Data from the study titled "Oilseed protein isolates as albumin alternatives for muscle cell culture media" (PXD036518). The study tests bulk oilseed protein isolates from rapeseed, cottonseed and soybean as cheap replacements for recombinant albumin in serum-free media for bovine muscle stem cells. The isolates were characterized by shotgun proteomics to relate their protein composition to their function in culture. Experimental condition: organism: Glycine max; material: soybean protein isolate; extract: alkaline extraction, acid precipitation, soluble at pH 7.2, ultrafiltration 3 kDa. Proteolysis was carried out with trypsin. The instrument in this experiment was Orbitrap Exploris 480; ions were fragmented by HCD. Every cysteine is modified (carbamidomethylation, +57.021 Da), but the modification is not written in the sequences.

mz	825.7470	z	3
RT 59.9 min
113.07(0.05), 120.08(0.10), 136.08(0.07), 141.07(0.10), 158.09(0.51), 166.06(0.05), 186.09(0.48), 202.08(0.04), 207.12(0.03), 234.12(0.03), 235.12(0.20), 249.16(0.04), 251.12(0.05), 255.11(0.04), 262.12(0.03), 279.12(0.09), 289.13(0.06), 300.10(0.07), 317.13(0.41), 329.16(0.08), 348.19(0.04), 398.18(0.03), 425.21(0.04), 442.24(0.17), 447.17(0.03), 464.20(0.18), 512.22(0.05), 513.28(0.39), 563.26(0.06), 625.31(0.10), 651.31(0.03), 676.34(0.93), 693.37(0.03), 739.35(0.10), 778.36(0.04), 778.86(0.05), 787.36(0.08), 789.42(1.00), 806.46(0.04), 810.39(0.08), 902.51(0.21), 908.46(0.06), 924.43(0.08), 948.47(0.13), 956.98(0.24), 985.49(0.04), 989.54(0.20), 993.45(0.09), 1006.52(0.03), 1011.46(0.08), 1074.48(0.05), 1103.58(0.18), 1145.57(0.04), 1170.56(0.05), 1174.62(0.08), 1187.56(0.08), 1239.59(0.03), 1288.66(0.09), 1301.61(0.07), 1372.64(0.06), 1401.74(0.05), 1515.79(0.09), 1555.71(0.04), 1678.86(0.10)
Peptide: not identified
Observed mass: 2474.219 Da